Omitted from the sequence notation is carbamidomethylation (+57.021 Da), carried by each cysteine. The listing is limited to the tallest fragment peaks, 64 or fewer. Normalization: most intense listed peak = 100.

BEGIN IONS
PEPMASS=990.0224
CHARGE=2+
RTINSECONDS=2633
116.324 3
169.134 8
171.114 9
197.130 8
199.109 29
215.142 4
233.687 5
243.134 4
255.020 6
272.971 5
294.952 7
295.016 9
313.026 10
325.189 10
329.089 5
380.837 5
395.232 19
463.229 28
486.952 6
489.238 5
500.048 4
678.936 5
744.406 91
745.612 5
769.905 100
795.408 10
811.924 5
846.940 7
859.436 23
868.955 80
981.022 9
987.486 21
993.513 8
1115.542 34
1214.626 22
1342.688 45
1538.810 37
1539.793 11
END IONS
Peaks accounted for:
463.229 → y4
744.406 → y7
859.436 → y8
987.486 → y9
1115.542 → y10
1214.626 → y11
1342.688 → y13
1538.810 → y15
769.905 → y15^2
868.955 → y17^2
243.134 → b2
811.924 → y16-NH3^2
215.142 → a2
981.022 → p-H2O^2
169.134 → int PV-CO
171.114 → int AV
197.130 → int PV
199.109 → int PT
325.189 → int PVGA
395.232 → int PTPV
Call: Q[Deamidated]LPTPVGAVQQDPALSSNR
Reliability: 98%
Mods: deamidation on Q1; Monoisotopic mass: 1978.0120 Da; Precursor error: +9.2 ppm; Backbone bonds with an ion: 9 of 18; From protein: Casein kinase I isoform gamma-3 (CSNK1G3, Q9Y6M4); Residues: 329-347; Residues whose order the peaks leave open: Q1-L2, P3-T4, P5-V6, G7-A8, P13-L15, S16-R19

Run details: Sample: Homo sapiens. Peptides were produced with trypsin as the protease. Tandem mass spectra were obtained by HCD.